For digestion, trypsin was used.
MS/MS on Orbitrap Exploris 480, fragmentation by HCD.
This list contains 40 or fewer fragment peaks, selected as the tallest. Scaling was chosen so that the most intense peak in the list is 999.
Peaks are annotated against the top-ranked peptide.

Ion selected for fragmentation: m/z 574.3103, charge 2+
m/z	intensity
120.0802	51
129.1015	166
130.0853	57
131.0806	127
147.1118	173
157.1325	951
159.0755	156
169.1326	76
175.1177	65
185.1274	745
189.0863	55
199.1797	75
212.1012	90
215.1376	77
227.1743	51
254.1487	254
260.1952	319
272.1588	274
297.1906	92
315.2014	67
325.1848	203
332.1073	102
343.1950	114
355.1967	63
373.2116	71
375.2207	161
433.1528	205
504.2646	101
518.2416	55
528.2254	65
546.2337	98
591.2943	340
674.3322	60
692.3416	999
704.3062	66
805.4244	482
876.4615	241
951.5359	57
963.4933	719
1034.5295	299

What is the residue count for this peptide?
A total of 11 residues.

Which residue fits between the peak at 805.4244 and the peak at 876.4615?
Delta = 71.0371; match: alanine (A) (residue mass 71.0371).

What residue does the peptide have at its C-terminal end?
K = lysine.

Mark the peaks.
- y1, 147.1118
- y2, 260.1952
- y3, 375.2207
- y4, 504.2646
- y5, 591.2943
- y6, 692.3416
- y7, 805.4244
- y8, 876.4615
- y9, 963.4933
- y10, 1034.5295
- b2, 185.1274
- b3, 272.1588
- b4, 343.1950
- y1-H2O, 129.1015
- y1-NH3, 130.0853
- y6-H2O, 674.3322
- b3-H2O, 254.1487
- b4-H2O, 325.1848
- a2, 157.1325
- a4, 315.2014
- internal AS-CO, 131.0806
- internal AS, 159.0755
- internal TS, 189.0863
- internal IT, 215.1376
- internal SED, 332.1073
- internal TSED, 433.1528

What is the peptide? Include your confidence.
LASAITSEDLK (almost certain)

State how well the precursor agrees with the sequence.
The calculated value is m/z 574.3139, and the resulting error is -6.2 ppm.

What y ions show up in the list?
y1, y2, y3, y4, y5, y6, y7, y8, y9 and y10.